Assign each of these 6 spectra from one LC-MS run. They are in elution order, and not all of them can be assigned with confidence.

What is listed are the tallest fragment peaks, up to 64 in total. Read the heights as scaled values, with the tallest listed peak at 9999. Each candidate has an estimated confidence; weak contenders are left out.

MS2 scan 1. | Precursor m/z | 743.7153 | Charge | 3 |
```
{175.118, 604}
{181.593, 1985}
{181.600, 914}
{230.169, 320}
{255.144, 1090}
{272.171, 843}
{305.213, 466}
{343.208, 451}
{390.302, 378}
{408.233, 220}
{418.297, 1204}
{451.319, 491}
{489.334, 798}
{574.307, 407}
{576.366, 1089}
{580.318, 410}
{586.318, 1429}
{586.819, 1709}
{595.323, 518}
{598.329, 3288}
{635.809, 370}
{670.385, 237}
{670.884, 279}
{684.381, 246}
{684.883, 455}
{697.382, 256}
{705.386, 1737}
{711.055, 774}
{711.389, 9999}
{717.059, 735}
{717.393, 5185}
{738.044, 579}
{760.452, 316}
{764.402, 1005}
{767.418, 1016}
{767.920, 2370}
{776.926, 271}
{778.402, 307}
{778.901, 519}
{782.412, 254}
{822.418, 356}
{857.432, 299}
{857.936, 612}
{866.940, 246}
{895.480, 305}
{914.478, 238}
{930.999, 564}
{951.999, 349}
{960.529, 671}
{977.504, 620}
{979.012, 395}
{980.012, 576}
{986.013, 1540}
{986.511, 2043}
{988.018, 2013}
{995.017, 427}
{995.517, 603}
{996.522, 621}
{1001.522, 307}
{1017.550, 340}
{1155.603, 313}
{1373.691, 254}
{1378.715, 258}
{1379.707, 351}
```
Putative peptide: (+304.21)-LASPSAEGPPRPS(+79.97)PGTAPR
Probability: 99%
Mass error: -1.6 ppm; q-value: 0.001; Protein match: Target of Myb1 membrane trafficking protein (Tom1, O88746); Position in protein: 460-478
Explained peaks: 598.329 = y6, 586.819 = y12-H3PO4++ isotope, 586.318 = y12-H3PO4++, 418.297 = b1, 255.144 = y2-NH3, 576.366 = b3, 767.418 = b13-H3PO4++, 764.402 = y8-H3PO4, 272.171 = y2, 489.334 = b2, 711.055 = precursor-H3PO4+++, 960.529 = b7, 857.936 = y18-H3PO4++ isotope, 175.118 = y1, 738.044 = precursor-NH3+++, 778.901 = y16-H3PO4++ isotope, 305.213 = whole tag, 343.208 = y3, 580.318 = y6-H2O, 390.302 = a1, 1017.550 = b8, 760.452 = b5, 778.402 = y16-H3PO4++, 857.432 = y18-H3PO4++, 684.381 = b11++, 408.233 = int GPPR

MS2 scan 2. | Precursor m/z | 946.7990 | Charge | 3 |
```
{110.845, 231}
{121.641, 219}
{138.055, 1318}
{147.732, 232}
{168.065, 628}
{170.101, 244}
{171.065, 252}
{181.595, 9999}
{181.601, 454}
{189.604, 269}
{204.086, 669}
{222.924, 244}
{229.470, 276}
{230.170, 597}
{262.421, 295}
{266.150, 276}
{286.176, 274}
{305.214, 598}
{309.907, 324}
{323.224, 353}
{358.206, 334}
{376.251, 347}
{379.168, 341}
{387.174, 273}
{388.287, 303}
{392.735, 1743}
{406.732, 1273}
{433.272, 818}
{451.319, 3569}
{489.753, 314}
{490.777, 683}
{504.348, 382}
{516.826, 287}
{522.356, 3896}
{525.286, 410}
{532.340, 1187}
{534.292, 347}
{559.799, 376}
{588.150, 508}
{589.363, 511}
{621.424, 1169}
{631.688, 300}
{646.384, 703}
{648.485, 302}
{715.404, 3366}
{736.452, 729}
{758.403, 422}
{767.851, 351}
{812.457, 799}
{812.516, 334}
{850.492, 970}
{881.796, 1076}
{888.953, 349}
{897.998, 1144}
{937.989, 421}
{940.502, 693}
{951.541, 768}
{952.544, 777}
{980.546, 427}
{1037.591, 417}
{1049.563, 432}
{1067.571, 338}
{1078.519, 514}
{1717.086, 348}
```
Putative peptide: (+304.21)-QVGGS(+79.97)PPASSTSSC(+57.02)SLTNDVAK(+304.21)
Probability: 99%
Mass error: -0.4 ppm; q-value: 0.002; Protein match: Regulatory-associated protein of mTOR (Rptor, Q8K4Q0); Position in protein: 873-894
Explained peaks: 522.356 = y2, 451.319 = y1, 715.404 = b5-H3PO4, 532.340 = b2, 621.424 = y3, 850.492 = y5, 433.272 = b1, 812.457 = b6-H3PO4, 952.544 = y6 isotope, 951.541 = y6, 736.452 = y4, 646.384 = b4, 305.214 = whole tag, 1078.519 = b8, 589.363 = b3, 980.546 = b8-H3PO4, 504.348 = a2, 1067.571 = b9-H3PO4, 266.150 = int PPA

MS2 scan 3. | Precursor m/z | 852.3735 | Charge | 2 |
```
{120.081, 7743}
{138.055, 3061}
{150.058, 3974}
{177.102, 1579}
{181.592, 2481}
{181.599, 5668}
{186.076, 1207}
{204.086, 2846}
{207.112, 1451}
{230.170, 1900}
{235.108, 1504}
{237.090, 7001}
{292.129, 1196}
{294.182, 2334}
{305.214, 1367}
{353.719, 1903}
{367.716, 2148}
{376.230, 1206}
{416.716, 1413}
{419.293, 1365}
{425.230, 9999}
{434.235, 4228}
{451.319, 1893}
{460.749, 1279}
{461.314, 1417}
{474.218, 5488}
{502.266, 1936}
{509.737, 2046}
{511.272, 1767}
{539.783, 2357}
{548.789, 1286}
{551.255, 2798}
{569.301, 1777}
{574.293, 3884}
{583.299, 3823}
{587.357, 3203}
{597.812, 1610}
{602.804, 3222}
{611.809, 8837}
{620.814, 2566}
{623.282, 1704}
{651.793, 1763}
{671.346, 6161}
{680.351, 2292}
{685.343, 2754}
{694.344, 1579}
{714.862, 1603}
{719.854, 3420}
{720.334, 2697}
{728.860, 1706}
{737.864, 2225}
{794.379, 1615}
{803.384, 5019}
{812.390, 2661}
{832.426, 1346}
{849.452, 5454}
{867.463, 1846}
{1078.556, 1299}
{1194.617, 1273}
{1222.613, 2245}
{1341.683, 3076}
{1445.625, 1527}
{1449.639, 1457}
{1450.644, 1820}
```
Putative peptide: (+304.21)-RGS(+79.97)FDATGSGFSM
Probability: 99%
Mass error: -1.3 ppm; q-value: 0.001; Protein match: Plectin (Plec, Q9QXS1); Position in protein: 4647-4659
Explained peaks: 611.809 = b10-H3PO4++, 120.081 = immonium F, 237.090 = y2, 849.452 = b5-H3PO4, 803.384 = precursor-H3PO4++, 150.058 = y1, 583.299 = b9-H3PO4++, 587.357 = b3-H3PO4, 551.255 = b7-H2O++, 539.783 = b8-H3PO4++, 1222.613 = b10-H3PO4, 509.737 = b6++, 1450.644 = b11-H2O isotope, 511.272 = b7-H3PO4++, 651.793 = b10-H2O++, 728.860 = b12-H3PO4++, 623.282 = b9-H2O++, 235.108 = int FS, 1449.639 = b11-H2O, 207.112 = int FS-CO, 461.314 = b1, 305.214 = whole tag, 1078.556 = b8-H3PO4, 460.749 = b6-H3PO4++, 292.129 = int SGF

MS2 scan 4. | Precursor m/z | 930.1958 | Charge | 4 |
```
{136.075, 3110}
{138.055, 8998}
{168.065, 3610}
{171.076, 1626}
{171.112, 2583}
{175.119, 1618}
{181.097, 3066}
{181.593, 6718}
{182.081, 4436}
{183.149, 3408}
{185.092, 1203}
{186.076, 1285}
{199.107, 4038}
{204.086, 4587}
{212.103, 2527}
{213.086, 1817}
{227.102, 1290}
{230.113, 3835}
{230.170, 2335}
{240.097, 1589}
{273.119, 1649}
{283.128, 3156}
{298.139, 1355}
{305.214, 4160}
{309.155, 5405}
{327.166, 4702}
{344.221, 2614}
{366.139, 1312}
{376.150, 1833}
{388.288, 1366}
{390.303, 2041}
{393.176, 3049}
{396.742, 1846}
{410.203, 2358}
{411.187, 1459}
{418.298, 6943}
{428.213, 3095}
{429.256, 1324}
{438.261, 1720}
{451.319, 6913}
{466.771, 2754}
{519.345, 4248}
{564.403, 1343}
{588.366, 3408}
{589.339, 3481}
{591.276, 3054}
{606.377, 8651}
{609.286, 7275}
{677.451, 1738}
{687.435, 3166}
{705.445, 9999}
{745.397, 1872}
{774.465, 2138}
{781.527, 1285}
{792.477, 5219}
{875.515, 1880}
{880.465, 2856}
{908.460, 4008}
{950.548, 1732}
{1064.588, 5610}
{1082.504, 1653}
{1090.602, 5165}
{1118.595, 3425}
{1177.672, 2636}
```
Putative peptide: (+304.21)-ITSVSTGNLC(+57.02)TEEQS(+79.97)PPPRPEAYPIPTQTY
Probability: 80%
Alternative assignments: (+304.21)-ITSVSTGNLC(+57.02)T(+79.97)EEQSPPPRPEAYPIPTQTY [10%]
Protein match: Afadin (Afdn, Q9QZQ1); Position in protein: 1197-1226
Explained peaks, assuming the first: 705.445 = b4, 606.377 = b3, 609.286 = y5, 418.298 = b1, 1064.588 = b8, 309.155 = int PTQ-H2O, 792.477 = b5, 327.166 = int PTQ, 182.081 = y1, 519.345 = b2, 305.214 = whole tag, 588.366 = b3-H2O, 687.435 = b4-H2O, 283.128 = y2, 136.075 = immonium Y, 428.213 = int PTQT, 591.276 = y5-H2O, 393.176 = y3-H2O, 1177.672 = b9, 774.465 = b5-H2O, 390.303 = a1, 875.515 = b6-H2O, 677.451 = a4, 950.548 = b7, 273.119 = int TGN, 411.187 = y3, 298.139 = int PEA

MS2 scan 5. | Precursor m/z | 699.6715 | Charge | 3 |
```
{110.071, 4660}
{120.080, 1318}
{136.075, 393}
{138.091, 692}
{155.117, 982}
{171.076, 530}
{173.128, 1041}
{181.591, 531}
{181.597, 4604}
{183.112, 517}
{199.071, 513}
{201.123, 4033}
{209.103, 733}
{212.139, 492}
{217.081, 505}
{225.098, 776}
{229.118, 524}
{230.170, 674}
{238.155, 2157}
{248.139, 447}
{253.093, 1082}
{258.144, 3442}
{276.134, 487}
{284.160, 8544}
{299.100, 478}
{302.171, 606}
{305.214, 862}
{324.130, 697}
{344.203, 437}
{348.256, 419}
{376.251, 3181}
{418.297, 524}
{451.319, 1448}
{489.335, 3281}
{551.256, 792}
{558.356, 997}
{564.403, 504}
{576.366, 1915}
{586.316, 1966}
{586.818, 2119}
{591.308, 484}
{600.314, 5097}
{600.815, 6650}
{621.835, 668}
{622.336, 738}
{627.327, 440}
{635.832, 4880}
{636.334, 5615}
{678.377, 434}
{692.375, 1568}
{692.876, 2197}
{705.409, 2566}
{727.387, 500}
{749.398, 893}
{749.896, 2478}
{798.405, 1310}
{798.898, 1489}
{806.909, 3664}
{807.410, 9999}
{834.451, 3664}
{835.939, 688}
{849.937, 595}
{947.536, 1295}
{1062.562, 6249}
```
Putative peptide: (+304.21)-AISEELDHALNDM(+15.99)TSM
Probability: 75%
Alternative assignments: (+304.21)-AISEELDHALNDMTSM(+15.99) [15%]
Protein match: Tropomyosin 1, alpha (Tpm1, Q8BSH3); Position in protein: 269-284
Explained peaks, assuming the first: 600.815 = b8++ isotope, 1062.562 = b7, 636.334 = b9++ isotope, 600.314 = b8++, 635.832 = b9++, 110.071 = immonium H, 806.909 = b12++, 834.451 = b5, 489.335 = b2, 376.251 = b1, 705.409 = b4, 692.876 = b10++ isotope, 576.366 = b3, 692.375 = b10++, 947.536 = b6, 558.356 = b3-H2O, 749.398 = b11++, 305.214 = whole tag, 324.130 = int DHA, 591.308 = b8-H2O++, 348.256 = a1

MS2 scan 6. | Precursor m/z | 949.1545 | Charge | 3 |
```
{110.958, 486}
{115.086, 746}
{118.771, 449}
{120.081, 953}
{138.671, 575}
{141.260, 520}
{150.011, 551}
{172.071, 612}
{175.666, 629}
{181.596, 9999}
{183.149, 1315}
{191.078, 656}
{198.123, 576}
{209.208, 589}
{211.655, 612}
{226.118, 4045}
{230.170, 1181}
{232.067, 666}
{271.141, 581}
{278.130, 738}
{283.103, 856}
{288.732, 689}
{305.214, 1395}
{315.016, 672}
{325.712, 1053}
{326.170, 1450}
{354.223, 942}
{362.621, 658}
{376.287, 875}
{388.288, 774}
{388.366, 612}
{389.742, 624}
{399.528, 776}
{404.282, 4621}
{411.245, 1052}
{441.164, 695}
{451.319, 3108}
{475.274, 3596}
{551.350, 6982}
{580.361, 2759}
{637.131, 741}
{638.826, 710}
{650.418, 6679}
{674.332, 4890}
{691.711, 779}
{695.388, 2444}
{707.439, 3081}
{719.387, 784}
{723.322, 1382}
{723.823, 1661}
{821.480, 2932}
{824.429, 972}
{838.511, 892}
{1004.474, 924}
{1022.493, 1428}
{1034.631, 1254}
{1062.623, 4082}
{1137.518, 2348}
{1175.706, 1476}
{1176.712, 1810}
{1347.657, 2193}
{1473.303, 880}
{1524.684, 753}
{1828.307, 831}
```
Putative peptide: (+304.21)-VFVGNQLIPQPLDS(+79.97)EEDEK(+304.21)
Probability: 99%
Mass error: -0.9 ppm; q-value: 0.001; Protein match: Protein-L-isoaspartate O-methyltransferase domain-containing protein 1 (Pcmtd1, P59913); Position in protein: 289-307
Explained peaks: 551.350 = b2, 650.418 = b3, 674.332 = y9-H3PO4++, 404.282 = b1, 1062.623 = b7, 226.118 = int PQ, 451.319 = y1, 707.439 = b4, 821.480 = b5, 580.361 = y2, 695.388 = y3, 1137.518 = y7-H3PO4, 1347.657 = y9-H3PO4, 1176.712 = b8 isotope, 723.823 = y9++ isotope, 1175.706 = b8, 326.170 = int PLD, 1022.493 = y6-H3PO4, 305.214 = whole tag, 723.322 = y9++, 1034.631 = a7, 824.429 = y4, 120.081 = immonium F, 1004.474 = y14-NH3++, 376.287 = a1, 172.071 = int GN, 271.141 = int VGN, 198.123 = int PQ-CO

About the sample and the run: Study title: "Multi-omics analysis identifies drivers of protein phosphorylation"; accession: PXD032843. The biological material was derived from Mus musculus. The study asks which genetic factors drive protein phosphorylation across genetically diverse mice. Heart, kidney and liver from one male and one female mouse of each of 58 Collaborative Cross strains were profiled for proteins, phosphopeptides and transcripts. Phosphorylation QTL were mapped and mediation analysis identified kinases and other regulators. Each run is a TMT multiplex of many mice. The digest was prepared with trypsin. The technique used to fragment the peptides was HCD.